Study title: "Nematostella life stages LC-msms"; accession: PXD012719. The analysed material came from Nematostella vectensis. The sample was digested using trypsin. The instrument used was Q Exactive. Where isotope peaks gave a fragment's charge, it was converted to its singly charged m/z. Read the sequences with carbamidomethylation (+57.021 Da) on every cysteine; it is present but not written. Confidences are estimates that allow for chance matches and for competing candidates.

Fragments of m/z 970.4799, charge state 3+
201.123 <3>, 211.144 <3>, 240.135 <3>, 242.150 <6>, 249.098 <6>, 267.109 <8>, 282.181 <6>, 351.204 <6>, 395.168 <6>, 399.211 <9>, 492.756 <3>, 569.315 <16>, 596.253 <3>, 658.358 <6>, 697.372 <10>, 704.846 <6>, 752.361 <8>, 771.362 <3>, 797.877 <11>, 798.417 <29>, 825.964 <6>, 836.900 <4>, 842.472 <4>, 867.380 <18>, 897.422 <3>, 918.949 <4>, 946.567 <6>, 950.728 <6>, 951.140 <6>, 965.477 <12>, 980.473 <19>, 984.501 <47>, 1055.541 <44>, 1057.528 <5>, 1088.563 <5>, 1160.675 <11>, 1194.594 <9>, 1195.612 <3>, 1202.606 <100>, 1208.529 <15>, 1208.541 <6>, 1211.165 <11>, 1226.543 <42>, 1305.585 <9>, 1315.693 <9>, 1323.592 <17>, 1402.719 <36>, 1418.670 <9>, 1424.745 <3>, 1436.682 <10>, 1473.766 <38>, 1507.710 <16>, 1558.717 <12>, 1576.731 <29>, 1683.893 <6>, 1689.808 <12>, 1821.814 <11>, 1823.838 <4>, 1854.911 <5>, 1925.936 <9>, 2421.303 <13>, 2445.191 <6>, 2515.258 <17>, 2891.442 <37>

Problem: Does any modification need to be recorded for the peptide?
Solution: No, none to report.

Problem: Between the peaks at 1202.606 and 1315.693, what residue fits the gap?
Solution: Difference 113.087, in line with leucine or isoleucine (L/I) (residue mass 113.084).

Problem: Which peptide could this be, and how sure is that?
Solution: EHQKGNETSTNPIASIFAWTQGLSHR, high, 99%

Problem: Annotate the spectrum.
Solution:
y3: 399.211
y5: 569.315
y6: 697.372
y7: 798.417
y8: 984.501
y8 2+: 492.756
y9: 1055.541
y10: 1202.606
y11: 1315.693
y11 2+: 658.358
y12: 1402.719
y13: 1473.766
y15: 1683.893
y23: 2515.258
b2: 267.109
b3: 395.168
b11: 1226.543
b12: 1323.592
b13: 1436.682
b14: 1507.710
b15 2+: 797.877
b17: 1854.911
b18: 1925.936
b2-H2O: 249.098
b11-H2O: 1208.529
b12-H2O: 1305.585
b13-H2O: 1418.670
b15-H2O: 1576.731
b16-H2O: 1689.808
b17-H2O 2+: 918.949
SI internal: 201.123
PI internal: 211.144
PIA internal: 282.181

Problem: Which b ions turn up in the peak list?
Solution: b2, b3, b11, b12, b13, b14, b15, b17 and b18.

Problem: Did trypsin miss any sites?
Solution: The missed-cleavage count is 1, with no cut after K4.

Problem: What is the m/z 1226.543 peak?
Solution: The ion b11 accounts for m/z 1226.543: the first 11 residues (EHQKGNETSTN), charge 1+.

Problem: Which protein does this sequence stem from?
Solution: Isocitrate dehydrogenase [NADP] (NEMVEDRAFT_v1g205753, A7S2F7), residues 300 to 325.